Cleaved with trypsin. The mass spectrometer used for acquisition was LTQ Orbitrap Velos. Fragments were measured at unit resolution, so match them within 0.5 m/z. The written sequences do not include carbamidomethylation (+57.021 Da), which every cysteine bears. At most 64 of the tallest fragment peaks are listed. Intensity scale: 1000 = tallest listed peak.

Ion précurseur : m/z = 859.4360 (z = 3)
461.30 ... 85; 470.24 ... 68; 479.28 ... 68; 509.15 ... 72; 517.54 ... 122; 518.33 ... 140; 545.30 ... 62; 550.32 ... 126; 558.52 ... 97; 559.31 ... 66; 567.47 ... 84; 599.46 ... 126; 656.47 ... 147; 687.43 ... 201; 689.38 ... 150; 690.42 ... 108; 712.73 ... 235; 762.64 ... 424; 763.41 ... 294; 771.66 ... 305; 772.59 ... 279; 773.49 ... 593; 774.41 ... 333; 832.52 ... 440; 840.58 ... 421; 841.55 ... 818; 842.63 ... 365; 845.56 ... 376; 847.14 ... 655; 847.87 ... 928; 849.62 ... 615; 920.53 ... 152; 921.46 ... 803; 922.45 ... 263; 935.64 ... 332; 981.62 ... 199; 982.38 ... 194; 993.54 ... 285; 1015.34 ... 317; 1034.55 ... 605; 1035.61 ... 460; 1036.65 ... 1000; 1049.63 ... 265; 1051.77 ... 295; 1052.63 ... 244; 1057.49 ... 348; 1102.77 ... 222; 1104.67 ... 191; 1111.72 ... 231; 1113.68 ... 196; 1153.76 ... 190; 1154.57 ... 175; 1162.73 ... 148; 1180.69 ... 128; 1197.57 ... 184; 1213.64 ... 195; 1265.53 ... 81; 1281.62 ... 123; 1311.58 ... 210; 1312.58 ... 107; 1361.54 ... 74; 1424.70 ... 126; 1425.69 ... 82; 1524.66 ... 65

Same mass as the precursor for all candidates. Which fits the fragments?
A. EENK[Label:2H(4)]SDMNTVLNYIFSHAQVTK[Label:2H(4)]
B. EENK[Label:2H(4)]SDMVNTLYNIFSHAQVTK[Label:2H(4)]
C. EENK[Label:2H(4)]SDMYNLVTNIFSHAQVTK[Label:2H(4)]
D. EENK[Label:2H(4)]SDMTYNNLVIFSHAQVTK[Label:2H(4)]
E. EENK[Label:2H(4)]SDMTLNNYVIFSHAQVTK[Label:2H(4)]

A, EENK[Label:2H(4)]SDMNTVLNYIFSHAQVTK[Label:2H(4)]. The b and y ion matches total 25 for A, 23 for B, 17 for C, 18 for D and 21 for E.

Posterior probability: 99%
Fragment matches: 479.28 = y4; 550.32 = y5; 687.43 = y6; 921.46 = y8; 1034.55 = y9; 1197.57 = y10; 599.46 = y10++; 1311.58 = y11; 656.47 = y11++; 1424.70 = y12; 712.73 = y12++; 762.64 = y13++; 935.64 = y16++; 1036.65 = y18++; 1102.77 = y19++; 773.49 = y20+++; 1265.53 = b11; 771.66 = b13++; 1049.63 = b18++; 1113.68 = b19++; 1213.64 = b21++; 1180.69 = y10-NH3; 689.38 = b6-H2O; 1361.54 = b12-H2O; 1524.66 = b13-H2O; 1104.67 = b19-H2O++; 461.30 = y4-H2O or y8++; 922.45 = y8 13C; 1035.61 = y9 13C; 1312.58 = y11 13C; 1425.69 = y12 13C